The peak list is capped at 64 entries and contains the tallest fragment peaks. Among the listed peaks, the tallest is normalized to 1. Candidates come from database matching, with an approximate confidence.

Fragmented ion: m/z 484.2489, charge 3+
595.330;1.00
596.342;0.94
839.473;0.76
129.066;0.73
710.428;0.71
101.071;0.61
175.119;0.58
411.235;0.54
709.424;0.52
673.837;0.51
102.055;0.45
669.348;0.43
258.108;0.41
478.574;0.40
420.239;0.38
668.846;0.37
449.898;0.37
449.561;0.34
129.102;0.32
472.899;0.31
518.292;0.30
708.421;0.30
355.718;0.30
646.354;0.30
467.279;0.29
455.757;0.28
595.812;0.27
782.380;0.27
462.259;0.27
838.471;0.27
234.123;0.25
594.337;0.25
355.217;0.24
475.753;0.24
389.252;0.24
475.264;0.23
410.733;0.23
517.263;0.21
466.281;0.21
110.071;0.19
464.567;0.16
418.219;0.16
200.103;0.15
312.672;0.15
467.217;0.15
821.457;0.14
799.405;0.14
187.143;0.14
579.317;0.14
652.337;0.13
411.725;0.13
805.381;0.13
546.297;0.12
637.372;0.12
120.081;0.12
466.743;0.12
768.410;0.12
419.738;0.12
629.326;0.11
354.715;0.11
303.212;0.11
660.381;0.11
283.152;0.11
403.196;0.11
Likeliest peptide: NYRPHHQETIR
ID confidence: very strong
Runners-up: n/a
Molecular formula: C62H95N23O18; Precursor error: +1.6 ppm; Share of listed intensity explained: 22%; Backbone bonds with an ion: 5 of 10; Protein match: Ribosome hibernation promoting factor (raiA, A0A2N8HAU9); Observed mass: 1449.725 Da; Order not fixed by the main ion series: Y2-H6, T9-I10
Ion assignments: 101.071 = immonium Q; 102.055 = immonium E; 110.071 = immonium H; 175.119 = y1; 389.252 = y3; 403.196 = b6^2+; 478.574 = precursor-NH3^3+; 518.292 = y4; 629.326 = y5-NH3; 646.354 = y5; 668.846 = y10^2+; 669.348 = y10^2+ iso1; 805.381 = b6

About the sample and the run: The sample is from Akkermansia muciniphila ATCC BAA-835. Experimental condition: strain: MucT (ATCC BAA-835); material: cells; medium: basal medium; treatment: vehicle control; time: 21 h. The sample was digested using trypsin. Peptides were fragmented with HCD and the spectra were recorded on Orbitrap Exploris 480.